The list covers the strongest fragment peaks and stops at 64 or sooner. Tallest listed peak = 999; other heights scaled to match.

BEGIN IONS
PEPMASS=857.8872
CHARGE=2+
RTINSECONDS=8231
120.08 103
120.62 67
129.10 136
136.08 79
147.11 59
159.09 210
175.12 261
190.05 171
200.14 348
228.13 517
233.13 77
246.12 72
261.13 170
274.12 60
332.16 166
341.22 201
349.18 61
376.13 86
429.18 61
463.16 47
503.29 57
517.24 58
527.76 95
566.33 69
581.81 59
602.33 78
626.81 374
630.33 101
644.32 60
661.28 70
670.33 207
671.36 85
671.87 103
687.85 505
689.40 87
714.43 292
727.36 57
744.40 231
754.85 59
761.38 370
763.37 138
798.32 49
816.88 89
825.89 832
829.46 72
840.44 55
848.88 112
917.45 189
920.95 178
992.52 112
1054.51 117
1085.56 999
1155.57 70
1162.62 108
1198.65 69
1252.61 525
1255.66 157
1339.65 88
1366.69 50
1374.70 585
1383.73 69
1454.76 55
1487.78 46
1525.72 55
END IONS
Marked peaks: 175.12: y1 +R | 503.29: y4 +TVQ | 689.40: y6 +SV | 917.45: y7 +C[Nethylmaleimide] | 1054.51: y8 +H | 527.76: y8(2+) | 1252.61: y10 +PT | 626.81: y10(2+) | 1339.65: y11 +S | 670.33: y11(2+) | 1525.72: y12 +W | 763.37: y12(2+) | 190.05: b1 +[Acetyl]-M[Oxidation] | 376.13: b2 +W | 463.16: b3 +S | 798.32: b6 +PTH | 754.85: y12-17(2+) | 825.89: p-64(2+) | 848.88: p-18(2+) | 159.09: Imm-W
Call: [Acetyl]-M[Oxidation]WSPTHC[Nethylmaleimide]SVTVQR (0.99)
Monoisotopic mass: 1713.7603 Da
Share of listed intensity explained: 35%
Backbone bonds with an ion: 8 of 12
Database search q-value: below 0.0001
Taxon: Drosophila melanogaster
Measured neutral mass: 1713.760 Da
Residues the ladder does not order: P4-T5, S8-V9, T10-Q12

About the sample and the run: Sample origin: Drosophila melanogaster. S2R+ cells depleted by dsRNA over 6 days, MG132 for 6 h before RIPA lysis; SILAC heavy/light lysates mixed 1:1, in-gel trypsin digestion, C18 StageTips; LC-MS/MS on Q Exactive Plus, MaxQuant quantification. Recorded for this sample: strain: S2R+; material: cells; genotype: control knockdown (lacZ dsRNA). The protease here was trypsin. Mass spectrometer: Q Exactive Plus. Fragmentation method: HCD.